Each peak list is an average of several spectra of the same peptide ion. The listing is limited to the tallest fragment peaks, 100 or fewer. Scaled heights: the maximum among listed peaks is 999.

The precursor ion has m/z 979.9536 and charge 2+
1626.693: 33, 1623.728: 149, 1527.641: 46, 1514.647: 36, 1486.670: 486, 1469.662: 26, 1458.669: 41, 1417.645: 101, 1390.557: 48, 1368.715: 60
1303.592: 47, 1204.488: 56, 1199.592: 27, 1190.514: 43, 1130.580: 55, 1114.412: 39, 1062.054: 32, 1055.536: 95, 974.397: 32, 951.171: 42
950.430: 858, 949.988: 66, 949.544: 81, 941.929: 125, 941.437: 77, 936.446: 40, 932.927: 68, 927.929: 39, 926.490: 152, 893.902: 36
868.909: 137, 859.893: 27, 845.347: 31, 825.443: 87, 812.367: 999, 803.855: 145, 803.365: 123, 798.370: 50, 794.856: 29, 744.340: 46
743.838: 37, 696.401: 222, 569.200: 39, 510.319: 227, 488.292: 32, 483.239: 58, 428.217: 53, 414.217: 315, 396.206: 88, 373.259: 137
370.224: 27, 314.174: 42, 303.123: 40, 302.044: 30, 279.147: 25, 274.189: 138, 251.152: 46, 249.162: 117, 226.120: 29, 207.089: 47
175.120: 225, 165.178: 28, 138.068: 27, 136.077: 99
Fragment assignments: {"imm(Y)": 136.077, "y1": 175.120, "a2": 249.162, "y2": 274.189, "y3": 373.259, "b3-H2O": 396.206, "b3": 414.217, "y4": 510.319, "y5": 696.401, "y6": 825.443, "y7": 926.490, "y8": 1055.536}
Best hit: YLHC(+57.02)NLCETEWHVVR
Conf.: 99%
Calculated mass: 1957.8927 Da | Share of listed intensity explained: 28%

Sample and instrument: Sample origin: Escherichia coli. Fragmentation by HCD.